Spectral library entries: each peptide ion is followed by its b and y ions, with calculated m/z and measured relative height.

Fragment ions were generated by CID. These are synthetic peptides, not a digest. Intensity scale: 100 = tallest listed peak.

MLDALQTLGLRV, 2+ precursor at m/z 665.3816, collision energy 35
245.132	2% = b2
274.187	8% = y2
360.159	3% = b3
387.271	5% = y3
393.745	1% = y7^2
431.196	5% = b4
444.293	23% = y4
450.287	1% = y8^2
543.319	1% = y10^2
544.280	9% = b5
557.377	8% = y5
599.861	1% = y11^2
606.842	100% = b11^2
658.425	7% = y6
672.339	1% = b6
773.386	5% = b7
786.483	16% = y7
886.470	11% = b8
899.567	7% = y8
943.492	4% = b9
970.604	4% = y9
1056.576	7% = b10
1085.631	9% = y10
1198.715	1% = y11
1212.677	1% = b11

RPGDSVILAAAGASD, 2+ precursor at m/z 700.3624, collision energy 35
221.077	3% = y2
254.161	1% = b2
292.114	2% = y3
311.183	1% = b3
349.135	4% = y4
419.743	1% = b8^2
420.173	13% = y5
426.210	2% = b4
455.261	5% = b9^2
490.780	24% = b10^2
491.210	24% = y6
513.242	1% = b5
526.298	15% = b11^2
554.809	62% = b12^2
562.247	10% = y7
590.328	100% = b13^2
612.310	7% = b6
633.844	36% = b14^2
675.331	11% = y8
725.394	13% = b7
788.415	4% = y9
838.478	18% = b8
887.483	1% = y10
909.515	30% = b9
974.515	1% = y11
980.552	32% = b10
1051.589	28% = b11
1108.611	7% = b12
1146.564	1% = y13
1179.648	8% = b13
1243.616	1% = y14

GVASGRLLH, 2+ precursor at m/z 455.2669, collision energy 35
156.077	40% = y1
157.097	14% = b2
228.134	6% = b3
269.161	5% = y2
298.187	1% = y5^2
315.166	3% = b4
321.190	1% = b7^2
341.703	23% = y6^2
372.188	1% = b5
377.222	90% = y7^2
377.732	90% = b8^2
382.245	3% = y3
426.756	4% = y8^2
528.289	4% = b6
538.346	2% = y4
595.367	19% = y5
641.373	7% = b7
682.399	31% = y6
753.437	48% = y7
754.457	100% = b8
852.505	1% = y8

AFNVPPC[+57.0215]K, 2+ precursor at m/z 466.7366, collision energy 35
147.113	1% = y1
219.113	8% = b2
251.128	1% = y4^2
300.662	1% = y5^2
307.143	1% = y2
333.156	16% = b3
357.684	4% = y6^2
404.196	24% = y3
431.218	3% = y7^2
432.224	51% = b4
501.249	100% = y4
529.277	2% = b5
600.317	11% = y5
626.330	1% = b6
714.360	27% = y6
786.360	6% = b7
861.429	1% = y7

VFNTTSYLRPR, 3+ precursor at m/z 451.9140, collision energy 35
175.119	1% = y1
247.144	12% = b2
271.182	1% = y4^2
272.172	1% = y2
361.187	1% = b3
396.230	1% = y6^2
428.273	1% = y3
446.754	3% = y7^2
462.235	1% = b4
497.277	5% = y8^2
541.357	1% = y4
554.299	100% = y9^2
563.282	1% = b5
590.311	1% = b10^2
627.833	20% = y10^2
650.314	1% = b6
704.420	1% = y5

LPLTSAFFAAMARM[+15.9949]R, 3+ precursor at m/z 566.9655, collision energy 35
175.119	1% = y1
211.144	7% = b2
275.150	1% = y4^2
322.154	1% = y2
324.228	2% = b3
340.670	1% = y5^2
376.189	1% = y6^2
411.707	1% = y7^2
425.276	2% = b4
478.255	1% = y3
485.241	5% = y8^2
512.308	2% = b5
549.293	6% = y4
558.776	3% = y9^2
583.345	1% = b6
594.294	9% = y10^2
637.810	17% = y11^2
680.333	1% = y5
688.334	85% = y12^2
689.371	15% = b13^2
730.413	1% = b7
744.876	100% = y13^2
751.370	1% = y6
793.403	37% = y14^2
822.407	1% = y7
877.482	1% = b8
948.519	1% = b9
969.476	1% = y8
1019.556	1% = b10
1377.735	1% = b13

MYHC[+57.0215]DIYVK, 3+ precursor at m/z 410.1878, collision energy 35
147.113	6% = y1
205.126	1% = y3^2
246.181	3% = y2
261.668	1% = y4^2
295.111	3% = b2
296.604	2% = b4^2
319.181	1% = y5^2
354.117	5% = b5^2
399.197	10% = y6^2
409.245	1% = y3
410.659	1% = b6^2
432.170	3% = b3
467.726	15% = y7^2
492.191	3% = b7^2
522.329	6% = y4
541.725	2% = b8^2
549.258	100% = y8^2
592.201	3% = b4
637.356	2% = y5
707.228	4% = b5
797.386	3% = y6
820.312	1% = b6
983.375	2% = b7